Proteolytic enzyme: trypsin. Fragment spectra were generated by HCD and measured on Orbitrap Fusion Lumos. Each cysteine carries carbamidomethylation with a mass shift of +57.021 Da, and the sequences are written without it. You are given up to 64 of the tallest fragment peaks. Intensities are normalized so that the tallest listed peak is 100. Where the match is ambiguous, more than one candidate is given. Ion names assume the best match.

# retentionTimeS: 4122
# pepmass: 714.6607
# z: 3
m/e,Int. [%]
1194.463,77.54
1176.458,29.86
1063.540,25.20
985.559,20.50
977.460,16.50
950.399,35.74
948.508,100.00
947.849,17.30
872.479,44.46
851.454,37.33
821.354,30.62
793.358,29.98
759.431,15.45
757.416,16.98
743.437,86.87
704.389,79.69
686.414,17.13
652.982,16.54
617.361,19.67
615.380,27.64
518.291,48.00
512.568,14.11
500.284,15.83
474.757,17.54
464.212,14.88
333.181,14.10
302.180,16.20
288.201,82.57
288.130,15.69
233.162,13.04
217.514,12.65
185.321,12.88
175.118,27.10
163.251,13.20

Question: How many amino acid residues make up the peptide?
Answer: 18 residues in total.

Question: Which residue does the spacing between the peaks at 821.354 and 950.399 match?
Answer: A difference of 129.045 is observed; it matches glutamate (E), residue mass 129.043.

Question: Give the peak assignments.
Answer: y1 = 175.118 | y8++ = 474.757 | y4-H2O = 500.284 | y4 = 518.291 | y5 = 617.361 | y6 = 704.389 | a7 = 793.358 | b7 = 821.354 | y7 = 851.454 | y8 = 948.508 | b8 = 950.399 | y9 = 1063.540 | b10-H2O = 1176.458 | b10 = 1194.463

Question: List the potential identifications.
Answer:
1. EREMFGAEEDPFSVLTER | 0.99

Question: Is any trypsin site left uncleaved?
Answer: Yes, 1: after R2.

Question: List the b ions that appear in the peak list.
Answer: b7, b8 and b10.